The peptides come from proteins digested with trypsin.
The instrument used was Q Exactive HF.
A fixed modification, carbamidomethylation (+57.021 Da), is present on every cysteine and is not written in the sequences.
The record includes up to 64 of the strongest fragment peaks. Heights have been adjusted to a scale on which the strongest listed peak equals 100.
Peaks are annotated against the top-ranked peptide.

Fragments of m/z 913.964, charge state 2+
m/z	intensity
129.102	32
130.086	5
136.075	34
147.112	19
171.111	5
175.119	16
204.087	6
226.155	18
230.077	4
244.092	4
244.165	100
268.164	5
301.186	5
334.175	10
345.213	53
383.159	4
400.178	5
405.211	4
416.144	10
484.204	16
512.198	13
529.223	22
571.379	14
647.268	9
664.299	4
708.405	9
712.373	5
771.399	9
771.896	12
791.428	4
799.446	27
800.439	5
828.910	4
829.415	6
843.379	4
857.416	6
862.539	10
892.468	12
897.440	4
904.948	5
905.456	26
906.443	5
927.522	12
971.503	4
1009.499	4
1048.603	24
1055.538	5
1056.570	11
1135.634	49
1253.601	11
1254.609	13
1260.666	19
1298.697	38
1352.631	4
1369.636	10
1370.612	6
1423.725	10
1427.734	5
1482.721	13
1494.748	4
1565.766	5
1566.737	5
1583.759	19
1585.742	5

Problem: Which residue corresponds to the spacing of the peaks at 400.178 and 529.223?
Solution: Peak-to-peak difference 129.045; matches glutamate (E), residue mass 129.043.

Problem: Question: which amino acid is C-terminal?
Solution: K, lysine.

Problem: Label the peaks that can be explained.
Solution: y1 147.112 | y2 244.165 | y3 345.213 | y5 571.379 | y7 862.539 | y9 1048.603 | y10 1135.634 | y11 1298.697 | y12 1427.734 | y13²⁺ 771.399 | y14²⁺ 828.910 | y15²⁺ 857.416 | b2 171.111 | b4 400.178 | b5 529.223 | b12 1369.636 | b13 1482.721 | b14 1583.759 | y1-H2O 129.102 | y1-NH3 130.086 | y2-H2O 226.155 | b4-NH3 383.159 | b5-NH3 512.198 | b14-H2O 1565.766 | b14-NH3 1566.737 | precursor-H2O²⁺ 904.948 | precursor-NH3²⁺ 905.456 | int(DN) 230.077 | int(NE) 244.092 | int(GDNE) 416.144 | Imm-Y 136.075 | y13²⁺ iso1 771.896 | y14²⁺ iso1 829.415

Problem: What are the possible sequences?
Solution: LGDNEYSGEYKLITPK
Probability: 99%
Other candidates: none close
Apparently also in the isolation window: GIYAYGFEKPSAIQQR [z=2] - y1 175.119 | b3 334.175 | b4 405.211 | y7 799.446 | y11 1260.666 | y12 1423.725